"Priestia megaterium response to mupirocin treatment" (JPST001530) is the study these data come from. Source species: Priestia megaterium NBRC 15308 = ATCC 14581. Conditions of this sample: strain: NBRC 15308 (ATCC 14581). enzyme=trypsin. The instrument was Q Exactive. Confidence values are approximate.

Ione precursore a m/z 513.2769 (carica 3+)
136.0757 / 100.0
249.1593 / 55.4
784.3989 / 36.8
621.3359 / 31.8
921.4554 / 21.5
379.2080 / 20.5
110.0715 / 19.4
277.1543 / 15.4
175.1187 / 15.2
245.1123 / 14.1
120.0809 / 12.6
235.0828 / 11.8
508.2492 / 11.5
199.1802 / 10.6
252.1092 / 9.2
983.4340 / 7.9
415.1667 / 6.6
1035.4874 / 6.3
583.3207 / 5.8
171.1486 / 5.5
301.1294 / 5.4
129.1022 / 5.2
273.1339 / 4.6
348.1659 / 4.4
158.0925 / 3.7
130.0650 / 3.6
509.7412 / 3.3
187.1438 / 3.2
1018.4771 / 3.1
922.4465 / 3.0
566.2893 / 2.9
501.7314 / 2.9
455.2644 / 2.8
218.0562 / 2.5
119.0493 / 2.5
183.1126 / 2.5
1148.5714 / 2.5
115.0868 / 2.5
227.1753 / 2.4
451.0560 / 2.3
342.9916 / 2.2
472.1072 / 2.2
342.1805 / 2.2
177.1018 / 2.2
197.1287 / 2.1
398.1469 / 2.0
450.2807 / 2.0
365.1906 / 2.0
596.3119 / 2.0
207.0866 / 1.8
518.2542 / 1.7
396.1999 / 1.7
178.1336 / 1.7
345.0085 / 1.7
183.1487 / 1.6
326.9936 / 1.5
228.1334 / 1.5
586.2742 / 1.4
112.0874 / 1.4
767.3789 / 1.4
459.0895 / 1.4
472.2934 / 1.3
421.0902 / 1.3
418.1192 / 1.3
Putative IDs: {"LYLLNHYLEGFR": "90%", "IYLLNHYLEGFR": "5%"}
The I/L forms fit the peaks equally well.
Modifications: none
Elemental formula: C74H108N18O18
Monoisotopic mass: 1536.8089 Da
Error: -0.0 ppm
Share of listed intensity explained: 77%
Cleavages seen: 9 of 11
Protein: Oligopeptidase F (pepF, A0A0B6AR47)
Precursor neutral mass: 1536.809 Da
Assigned peaks under the best match: 175.1187 y1; 379.2080 y3; 508.2492 y4; 621.3359 y5; 784.3989 y6; 921.4554 y7; 1035.4874 y8; 518.2542 y8++; 1148.5714 y9; 277.1543 b2; 158.0925 y1-NH3; 767.3789 y6-NH3; 1018.4771 y8-NH3; 509.7412 y8-NH3++; 566.2893 y9-NH3++; 249.1593 a2; 199.1802 int. LL-CO; 227.1753 int. LL; 228.1334 int. LN; 252.1092 int. NH; 273.1339 int. HY-CO; 301.1294 int. HY; 365.1906 int. LNH; 110.0715 imm. H; 112.0874 imm. R-NH3; 120.0809 imm. F; 136.0757 imm. Y